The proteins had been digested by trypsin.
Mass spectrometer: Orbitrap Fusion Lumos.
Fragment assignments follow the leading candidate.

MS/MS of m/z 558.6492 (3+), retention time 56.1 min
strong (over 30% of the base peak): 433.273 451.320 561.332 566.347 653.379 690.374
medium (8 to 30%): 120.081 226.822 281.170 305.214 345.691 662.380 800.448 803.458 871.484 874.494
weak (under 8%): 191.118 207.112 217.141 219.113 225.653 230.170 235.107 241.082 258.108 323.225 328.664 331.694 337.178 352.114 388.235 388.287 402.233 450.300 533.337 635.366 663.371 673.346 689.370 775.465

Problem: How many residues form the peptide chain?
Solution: A total of 9 residues.

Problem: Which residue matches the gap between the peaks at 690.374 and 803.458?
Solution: That is a gap of 113.084, so it matches leucine or isoleucine (L/I) (residue mass 113.084).

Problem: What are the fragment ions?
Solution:
ion	m/z
imm(F)	120.081
internal AF-CO	191.118
internal FS-CO	207.112
internal AF	219.113
internal FS	235.107
internal QE	258.108
intact tag	305.214
b1	433.273
y1	451.320
a2	533.337
b2	561.332
y2	566.347
y3-H2O	635.366
y3	653.379
a3	662.380
b3-NH3	673.346
b3	690.374
a4	775.465
y4	800.448
b4	803.458
y5	871.484
b5	874.494

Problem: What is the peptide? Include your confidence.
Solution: [TMTpro]-QQEIAFSDK[TMTpro]
Match probability: 0.99
Alternative assignments: -